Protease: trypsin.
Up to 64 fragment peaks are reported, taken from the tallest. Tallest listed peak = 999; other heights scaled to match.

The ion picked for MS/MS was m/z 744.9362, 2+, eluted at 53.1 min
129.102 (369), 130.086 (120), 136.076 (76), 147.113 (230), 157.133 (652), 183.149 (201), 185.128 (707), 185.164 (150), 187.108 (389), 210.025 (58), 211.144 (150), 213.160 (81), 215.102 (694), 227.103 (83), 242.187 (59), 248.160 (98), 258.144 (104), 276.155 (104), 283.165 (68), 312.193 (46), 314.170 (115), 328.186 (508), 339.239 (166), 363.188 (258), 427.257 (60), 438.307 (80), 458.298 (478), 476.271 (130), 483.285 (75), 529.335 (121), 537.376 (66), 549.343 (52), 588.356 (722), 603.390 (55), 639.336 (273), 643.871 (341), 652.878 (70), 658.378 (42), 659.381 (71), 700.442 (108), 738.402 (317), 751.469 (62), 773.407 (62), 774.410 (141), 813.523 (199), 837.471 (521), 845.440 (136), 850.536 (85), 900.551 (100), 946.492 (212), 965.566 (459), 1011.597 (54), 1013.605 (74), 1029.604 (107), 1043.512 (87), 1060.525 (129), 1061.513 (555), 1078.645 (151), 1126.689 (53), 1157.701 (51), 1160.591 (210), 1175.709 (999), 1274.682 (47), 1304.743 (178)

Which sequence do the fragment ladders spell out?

Neutral precursor mass: 1487.858 Da, from m/z 744.9362 at charge 2+.

The y series is read from the C-terminus and starts from water plus a proton (19.018):
y1 147.113: +128.095 = K
y2 276.155: +129.042 = E
y3 363.188: +87.033 = S
y4 476.271: +113.083 = L/I
y5 639.336: +163.065 = Y
y6 738.402: +99.066 = V
y7 837.471: +99.069 = V
y8 965.566: +128.095 = K
y9 1078.645: +113.079 = L/I
y10 1175.709: +97.064 = P
y11 1304.743: +129.034 = E
MH+ - last y ion: 184.12 = a gap (could be A + L/I, in either order)

We read the b series from the N-terminus, starting from a proton (1.007):
b2 185.128: +184.121 = a gap (could be A + L/I, in either order)
b3 314.170: +129.042 = E
b? 751.469: +437.299 = a stretch of undetermined residues
b? 850.536: +99.067 = V
b? 1013.605: +163.069 = Y
b? 1126.689: +113.084 = L/I
From the end of the b ladder to the whole peptide (MH+, less water): 344.17 = a stretch of undetermined residues

Reading, N- to C-terminus: {184.121}EPLKVVYLSEK (unresolved stretches are given as masses). I and L are not distinguished.

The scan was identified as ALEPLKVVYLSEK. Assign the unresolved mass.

184.121 Da is AL, whose residues add up to 184.121.
The whole peptide comes to 1487.860 Da, against 1487.858 measured.

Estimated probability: 0.99
Peak assignments:
m/z 147.11: y1
m/z 276.16: y2
m/z 363.19: y3
m/z 476.27: y4
m/z 639.34: y5
m/z 738.40: y6
m/z 837.47: y7
m/z 965.57: y8
m/z 483.29: y8(2+)
m/z 1078.65: y9
m/z 1175.71: y10
m/z 588.36: y10(2+)
m/z 1304.74: y11
m/z 652.88: y11(2+)
m/z 185.13: b2
m/z 314.17: b3
m/z 751.47: b7
m/z 850.54: b8
m/z 1013.61: b9
m/z 1126.69: b10
m/z 129.10: y1-18
m/z 130.09: y1-17
m/z 258.14: y2-18
m/z 1157.70: y10-18
m/z 643.87: y11-18(2+)
m/z 157.13: a2
m/z 183.15: int(PL-28)
m/z 211.14: int(PL)
m/z 227.10: int(EP)
m/z 242.19: int(LK)
m/z 339.24: int(PLK)
m/z 438.31: int(PLKV)
m/z 537.38: int(PLKVV)
m/z 700.44: int(PLKVVY)
m/z 136.08: imm. Y